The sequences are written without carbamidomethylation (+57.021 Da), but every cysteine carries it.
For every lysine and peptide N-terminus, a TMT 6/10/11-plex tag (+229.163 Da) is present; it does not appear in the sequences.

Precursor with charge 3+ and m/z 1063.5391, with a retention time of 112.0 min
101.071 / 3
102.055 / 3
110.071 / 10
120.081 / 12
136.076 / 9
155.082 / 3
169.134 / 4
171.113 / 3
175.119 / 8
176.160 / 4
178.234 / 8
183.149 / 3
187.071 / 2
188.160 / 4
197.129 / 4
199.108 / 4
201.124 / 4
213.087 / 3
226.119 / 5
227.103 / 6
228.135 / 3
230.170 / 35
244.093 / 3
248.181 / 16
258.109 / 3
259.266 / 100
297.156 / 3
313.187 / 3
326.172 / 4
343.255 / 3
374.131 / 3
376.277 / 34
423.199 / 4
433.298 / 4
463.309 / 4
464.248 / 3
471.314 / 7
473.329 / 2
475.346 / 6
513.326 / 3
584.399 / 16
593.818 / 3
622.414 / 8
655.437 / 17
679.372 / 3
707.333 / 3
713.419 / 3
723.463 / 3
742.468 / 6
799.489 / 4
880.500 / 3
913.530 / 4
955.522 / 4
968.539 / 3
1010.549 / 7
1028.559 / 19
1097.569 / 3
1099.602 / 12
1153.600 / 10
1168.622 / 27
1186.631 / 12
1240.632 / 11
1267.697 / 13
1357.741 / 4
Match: unassigned
Neutral mass: 3187.595 Da

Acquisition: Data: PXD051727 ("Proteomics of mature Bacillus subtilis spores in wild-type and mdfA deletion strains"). The sample derives from Bacillus subtilis PY79. Sample conditions: strain: PY79; material: mature spores; extract: high pH reversed-phase peptide fraction; fraction: 4. The proteins had been digested by trypsin. The spectra were recorded on Orbitrap Fusion.